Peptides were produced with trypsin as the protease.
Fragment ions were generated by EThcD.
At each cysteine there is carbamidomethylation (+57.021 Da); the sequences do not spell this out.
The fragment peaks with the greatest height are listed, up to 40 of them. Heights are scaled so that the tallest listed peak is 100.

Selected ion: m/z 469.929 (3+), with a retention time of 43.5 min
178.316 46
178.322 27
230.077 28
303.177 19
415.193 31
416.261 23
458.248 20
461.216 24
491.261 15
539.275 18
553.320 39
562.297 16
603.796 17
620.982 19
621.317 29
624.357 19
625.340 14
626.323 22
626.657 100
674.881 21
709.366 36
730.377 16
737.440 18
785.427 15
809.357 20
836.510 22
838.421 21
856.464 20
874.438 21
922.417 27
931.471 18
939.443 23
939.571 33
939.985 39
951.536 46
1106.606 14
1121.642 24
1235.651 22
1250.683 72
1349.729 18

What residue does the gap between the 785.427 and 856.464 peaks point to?
The gap is 71.037, which matches alanine (A), residue mass 71.037.

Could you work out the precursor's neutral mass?
1406.765 Da, obtained as 3 × (m/z − 1.00728).

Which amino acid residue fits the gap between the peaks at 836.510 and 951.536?
Spacing 115.026 -> aspartate (D), residue mass 115.027.

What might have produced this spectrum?
RELHALVDLGER (prob. 99%)

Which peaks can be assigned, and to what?
1250.683 is c11; 951.536 is c8; 553.320 is c4; 1121.642 is c10; 416.261 is c3; 836.510 is c7; 1235.651 is z11; 856.464 is z8; 458.248 is z4; 303.177 is c2; 624.357 is c5; 737.440 is c6; 785.427 is z7; 1106.606 is z10

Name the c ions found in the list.
c2, c3, c4, c5, c6, c7, c8, c10 and c11.